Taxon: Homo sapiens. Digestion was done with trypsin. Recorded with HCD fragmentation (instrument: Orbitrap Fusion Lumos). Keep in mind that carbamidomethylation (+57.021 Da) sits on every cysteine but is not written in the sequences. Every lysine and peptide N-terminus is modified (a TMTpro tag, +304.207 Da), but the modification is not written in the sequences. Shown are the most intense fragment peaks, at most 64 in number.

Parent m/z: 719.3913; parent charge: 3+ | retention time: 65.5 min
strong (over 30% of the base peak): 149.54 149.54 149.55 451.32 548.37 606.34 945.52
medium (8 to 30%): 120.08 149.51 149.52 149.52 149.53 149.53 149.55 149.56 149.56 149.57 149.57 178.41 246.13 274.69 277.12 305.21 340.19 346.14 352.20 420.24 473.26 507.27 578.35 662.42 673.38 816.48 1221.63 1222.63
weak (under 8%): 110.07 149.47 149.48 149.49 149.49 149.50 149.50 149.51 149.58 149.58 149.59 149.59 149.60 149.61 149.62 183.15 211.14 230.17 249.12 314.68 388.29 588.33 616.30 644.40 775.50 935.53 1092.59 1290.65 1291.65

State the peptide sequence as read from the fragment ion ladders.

The precursor at m/z 719.3913, charge 3+, has a neutral mass of 2155.152 Da.

Take water plus a proton (19.018) as the start and read the y series from the C-terminus:
y1 451.32: +432.30 = K(+304.21)
y2 548.37: +97.05 = P
y3 662.42: +114.05 = N
y4 775.50: +113.08 = L/I
y5 935.53: +160.03 = C(+57.02)
Subtracting the last y ion from MH+: 1220.63 = an unresolved gap

With a proton (1.007) as the starting point, the b ladder from the N-terminus reads:
b1 420.24: +419.23 = D with the terminal +304.21
b2 507.27: +87.03 = S
b3 606.34: +99.07 = V
b5 816.48: +210.14 = possibly L/I + P
b6 945.52: +129.04 = E
b7 1092.59: +147.07 = F
b8 1221.63: +129.04 = E

Sequence with mass gaps: DSV[210.14]EFECLNPK. L stands for leucine or isoleucine, which have the same mass.

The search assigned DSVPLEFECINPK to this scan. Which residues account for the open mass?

PL weighs 210.137, for the gap of 210.14.
The peptide's calculated mass is 2155.148 Da.

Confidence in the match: secure
Fragment annotation: Imm-F at 120.08, internal PL-CO at 183.15, internal PL at 211.14, internal EF-CO at 249.12, y2++ at 274.69, internal EF at 277.12, cleaved tag at 305.21, internal PLE at 340.19, b1 at 420.24, y1 at 451.32, b2 at 507.27, y2 at 548.37, a3 at 578.35, b3-H2O at 588.33, b3 at 606.34, internal PLEFE at 616.30, y3-H2O at 644.40, y3 at 662.42, y4 at 775.50, b5 at 816.48, y5 at 935.53, b6 at 945.52, b7 at 1092.59, b8 at 1221.63, b8 isotope at 1222.63